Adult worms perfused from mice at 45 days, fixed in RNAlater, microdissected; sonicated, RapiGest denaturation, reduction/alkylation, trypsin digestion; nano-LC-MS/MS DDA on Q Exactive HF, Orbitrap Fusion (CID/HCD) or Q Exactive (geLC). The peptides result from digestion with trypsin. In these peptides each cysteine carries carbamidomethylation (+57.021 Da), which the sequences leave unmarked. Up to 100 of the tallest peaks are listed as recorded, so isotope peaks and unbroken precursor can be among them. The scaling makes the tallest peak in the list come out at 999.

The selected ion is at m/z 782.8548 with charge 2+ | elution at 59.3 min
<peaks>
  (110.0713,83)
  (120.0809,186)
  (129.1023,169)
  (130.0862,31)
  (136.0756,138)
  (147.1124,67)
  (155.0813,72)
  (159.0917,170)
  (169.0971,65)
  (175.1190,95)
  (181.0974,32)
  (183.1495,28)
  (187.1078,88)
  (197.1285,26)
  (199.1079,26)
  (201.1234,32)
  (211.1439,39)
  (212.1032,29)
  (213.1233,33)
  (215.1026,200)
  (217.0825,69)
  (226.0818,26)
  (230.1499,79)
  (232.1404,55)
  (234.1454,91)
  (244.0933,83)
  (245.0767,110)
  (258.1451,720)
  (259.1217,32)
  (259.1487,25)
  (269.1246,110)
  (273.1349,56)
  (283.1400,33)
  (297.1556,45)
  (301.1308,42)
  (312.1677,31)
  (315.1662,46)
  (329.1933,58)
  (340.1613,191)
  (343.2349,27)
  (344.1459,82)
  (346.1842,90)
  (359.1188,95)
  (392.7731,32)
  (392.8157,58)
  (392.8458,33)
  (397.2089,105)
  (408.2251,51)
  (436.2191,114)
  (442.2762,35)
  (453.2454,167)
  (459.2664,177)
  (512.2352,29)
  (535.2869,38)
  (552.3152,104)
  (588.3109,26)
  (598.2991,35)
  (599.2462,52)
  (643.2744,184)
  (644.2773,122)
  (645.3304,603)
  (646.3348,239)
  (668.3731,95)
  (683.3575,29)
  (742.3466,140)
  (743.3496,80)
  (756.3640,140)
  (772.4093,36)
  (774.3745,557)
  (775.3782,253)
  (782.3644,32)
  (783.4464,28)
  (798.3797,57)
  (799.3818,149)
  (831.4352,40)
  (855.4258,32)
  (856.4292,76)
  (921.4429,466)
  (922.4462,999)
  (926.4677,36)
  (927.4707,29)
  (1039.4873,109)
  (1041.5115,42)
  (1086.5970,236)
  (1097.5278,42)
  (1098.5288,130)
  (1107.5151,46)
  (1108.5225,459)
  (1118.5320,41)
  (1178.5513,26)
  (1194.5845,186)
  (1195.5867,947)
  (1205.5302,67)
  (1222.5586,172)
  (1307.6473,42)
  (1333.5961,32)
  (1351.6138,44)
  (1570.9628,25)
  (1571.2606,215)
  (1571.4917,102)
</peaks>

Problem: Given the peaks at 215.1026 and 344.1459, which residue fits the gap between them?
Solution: Spacing 129.0433 -> glutamate (E), residue mass 129.0426.

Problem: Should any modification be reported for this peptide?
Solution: No, there is none to report.

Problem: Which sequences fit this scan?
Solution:
1. VDENWFEGELNGR: near certain, 99%

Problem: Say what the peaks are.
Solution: y6+ = 645.33 | y7+ = 774.37 | y8+ = 921.44 | y7+ M+1 = 775.38 | y6+ M+1 = 646.33 | b2+ = 215.10 | imm(F) = 120.08 | y4+ = 459.27 | imm(W) = 159.09 | y7-H2O+ = 756.36 | y1+ = 175.12 | int DEN = 359.12 | y3+ = 346.18 | a2+ = 187.11 | b3+ = 344.15 | y2+ = 232.14 | y9+ = 1107.52 | y5+ = 588.31

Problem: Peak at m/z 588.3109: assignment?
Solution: It is y5+ at m/z 588.3109: the last 5 residues (ELNGR), charge 1+.

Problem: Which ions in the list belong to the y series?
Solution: y1, y2, y3, y4, y5, y6, y7, y8 and y9.